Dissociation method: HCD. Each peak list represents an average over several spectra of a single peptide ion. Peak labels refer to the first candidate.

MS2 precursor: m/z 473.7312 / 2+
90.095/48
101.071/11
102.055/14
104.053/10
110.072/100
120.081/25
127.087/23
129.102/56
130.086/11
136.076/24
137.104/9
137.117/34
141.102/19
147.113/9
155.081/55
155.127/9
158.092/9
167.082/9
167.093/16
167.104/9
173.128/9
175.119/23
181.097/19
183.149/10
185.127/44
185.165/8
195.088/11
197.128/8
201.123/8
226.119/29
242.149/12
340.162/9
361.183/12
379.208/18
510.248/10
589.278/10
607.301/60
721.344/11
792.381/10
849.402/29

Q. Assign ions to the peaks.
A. y1 = 185.127 | y2 = 242.149 | y3 = 379.208 | y4 = 510.248 | y5 = 607.301 | y6 = 721.344 | y7 = 792.381 | y8 = 849.402 | b2 = 155.081 | b3 = 226.119 | b4 = 340.162 | a2 = 127.087 | int(HG-CO) = 167.093 | int(HG) = 195.088 | immonium M = 104.053 | immonium H = 110.072

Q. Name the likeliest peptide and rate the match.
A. PGANPMHGR[Label:13C(6)15N(4)] [0.99]

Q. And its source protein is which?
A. Formate acetyltransferase 1 (pflB, P09373), residues 632 to 640; the same sequence is also encoded elsewhere (other genes: 1).

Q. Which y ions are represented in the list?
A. y1, y2, y3, y4, y5, y6, y7 and y8.

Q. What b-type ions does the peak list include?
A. b2, b3 and b4.

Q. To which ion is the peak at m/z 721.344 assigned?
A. It is y6 at m/z 721.344: the last 6 residues (NPMHGR), charge 1+.